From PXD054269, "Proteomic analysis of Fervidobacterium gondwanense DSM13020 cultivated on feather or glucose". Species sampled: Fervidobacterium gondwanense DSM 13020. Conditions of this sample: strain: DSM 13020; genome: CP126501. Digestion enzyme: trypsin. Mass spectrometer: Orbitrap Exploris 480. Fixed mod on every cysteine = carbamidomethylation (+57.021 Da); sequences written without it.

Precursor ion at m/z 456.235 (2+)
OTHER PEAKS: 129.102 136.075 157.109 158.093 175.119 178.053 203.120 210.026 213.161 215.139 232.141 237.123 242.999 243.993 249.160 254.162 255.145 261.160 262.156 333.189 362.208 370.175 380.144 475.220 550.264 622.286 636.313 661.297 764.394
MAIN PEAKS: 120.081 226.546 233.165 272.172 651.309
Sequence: FLTYDPR (99%)
Monoisotopic mass: 910.4549 Da; Intensity explained: 87%; Precursor neutral mass: 910.455 Da; Order not fixed by the main ion series: Y4-D5
What each peak is: 120.081 imm F, 136.075 imm Y, 157.109 y1-H2O, 158.093 y1-NH3, 175.119 y1, 215.139 int. LT, 233.165 a2, 254.162 y2-H2O, 255.145 y2-NH3, 261.160 b2, 272.172 y2, 362.208 b3, 370.175 y3-NH3, 380.144 int. TYD, 550.264 y4, 622.286 b5-H2O, 651.309 y5, 764.394 y6